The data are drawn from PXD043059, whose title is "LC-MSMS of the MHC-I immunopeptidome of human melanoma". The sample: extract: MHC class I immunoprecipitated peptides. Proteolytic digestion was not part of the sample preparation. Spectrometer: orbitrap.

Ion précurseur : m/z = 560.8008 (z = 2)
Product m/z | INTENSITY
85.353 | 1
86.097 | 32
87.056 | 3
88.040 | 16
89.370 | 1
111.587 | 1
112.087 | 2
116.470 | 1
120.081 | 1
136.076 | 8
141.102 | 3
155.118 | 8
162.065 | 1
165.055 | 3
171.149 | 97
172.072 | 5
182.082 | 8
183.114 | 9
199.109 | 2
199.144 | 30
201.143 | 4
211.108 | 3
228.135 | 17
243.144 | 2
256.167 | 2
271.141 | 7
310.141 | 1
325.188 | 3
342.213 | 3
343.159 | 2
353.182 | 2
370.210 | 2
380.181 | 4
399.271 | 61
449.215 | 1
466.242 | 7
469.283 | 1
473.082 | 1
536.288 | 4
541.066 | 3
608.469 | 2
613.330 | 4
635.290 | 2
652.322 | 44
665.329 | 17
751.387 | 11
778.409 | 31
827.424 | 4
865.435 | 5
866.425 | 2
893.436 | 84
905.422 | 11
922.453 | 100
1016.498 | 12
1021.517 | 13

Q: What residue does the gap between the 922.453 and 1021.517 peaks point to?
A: Gap: 99.064 | Match: valine (V) | Residue mass: 99.068

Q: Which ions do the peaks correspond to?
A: imm(N) = 87.056, imm(R-NH3) = 112.087, imm(Y) = 136.076, a2 = 171.149, int GN = 172.072, y1 = 182.082, b2 = 199.144, b3 = 256.167, int VGN = 271.141, y2 = 310.141, a4 = 342.213, b4-NH3 = 353.182, b4 = 370.210, y3-NH3 = 449.215, y3 = 466.242, b5 = 469.283, y4-NH3 = 635.290, y4 = 652.322, y5 = 751.387, y6 = 865.435, y7-NH3 = 905.422, y7 = 922.453, y8 = 1021.517

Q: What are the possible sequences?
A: VVGNVWRQY
Certainty: confident, 99%
Competing matches: -

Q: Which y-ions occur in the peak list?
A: y1, y2, y3, y4, y5, y6, y7 and y8.

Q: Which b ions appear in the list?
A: b2, b3, b4 and b5.

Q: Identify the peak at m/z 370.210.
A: What appears at m/z 370.210 is b4, namely the first 4 residues (VVGN), charge 1+.